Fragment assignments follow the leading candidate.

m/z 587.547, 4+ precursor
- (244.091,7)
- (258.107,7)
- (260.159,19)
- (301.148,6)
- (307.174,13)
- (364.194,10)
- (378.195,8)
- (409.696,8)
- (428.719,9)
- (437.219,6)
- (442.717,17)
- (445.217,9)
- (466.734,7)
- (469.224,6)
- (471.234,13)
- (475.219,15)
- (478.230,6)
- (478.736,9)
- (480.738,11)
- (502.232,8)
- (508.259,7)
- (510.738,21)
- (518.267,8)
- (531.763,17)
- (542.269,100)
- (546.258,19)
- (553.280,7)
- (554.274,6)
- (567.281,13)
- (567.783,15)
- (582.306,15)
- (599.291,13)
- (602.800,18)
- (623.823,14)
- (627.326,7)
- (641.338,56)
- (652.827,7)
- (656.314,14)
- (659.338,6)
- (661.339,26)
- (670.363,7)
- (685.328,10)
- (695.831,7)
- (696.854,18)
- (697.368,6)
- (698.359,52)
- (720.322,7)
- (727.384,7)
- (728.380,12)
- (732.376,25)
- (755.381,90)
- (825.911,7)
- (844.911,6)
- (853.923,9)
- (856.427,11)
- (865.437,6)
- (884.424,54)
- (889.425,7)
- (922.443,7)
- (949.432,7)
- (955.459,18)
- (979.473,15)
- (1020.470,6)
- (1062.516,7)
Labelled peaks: {"internal GGE": 244.091, "internal GEA": 258.107, "y_2": 260.159, "b_8++": 378.195, "b_9++": 442.717, "b_10-H2O++": 469.224, "internal QRAD": 471.234, "b_10++": 478.230, "b_5": 542.269, "y_10++": 582.306, "y_11-H2O++": 623.823, "b_6": 641.338, "y_12-NH3++": 652.827, "y_12++": 661.339, "a_7": 670.363, "y_13++": 696.854, "b_7": 698.359, "a_8": 727.384, "y_6": 728.380, "y_14++": 732.376, "b_8": 755.381, "b_18-H2O++": 844.911, "b_18++": 853.923, "a_9": 856.427, "y_7": 865.437, "b_9": 884.424, "b_19++": 922.443, "b_10": 955.459, "y_8": 979.473}
Leading candidate: AQRADVGGEAAGTAINHSHMLLQ
Probability correct: 0.99
PTMs: none
Explained intensity: 65%
Cleavages seen: 14 of 22
From protein: BTB/POZ domain-containing protein 17 (Btbd17, Q9DB72)
Taxon: Mus musculus
Measured neutral mass: 2346.159 Da
Order not fixed by the main ion series: A1-D5, G12-T13, A14-I15, M20-L21, L22-Q23

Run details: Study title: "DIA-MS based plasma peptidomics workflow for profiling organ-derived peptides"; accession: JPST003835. The material is from Mus musculus. Sample details: material: cerebellum; extract: endogenous peptide extract. No protease digestion was performed before the peptides were measured. Recorded on timsTOF HT.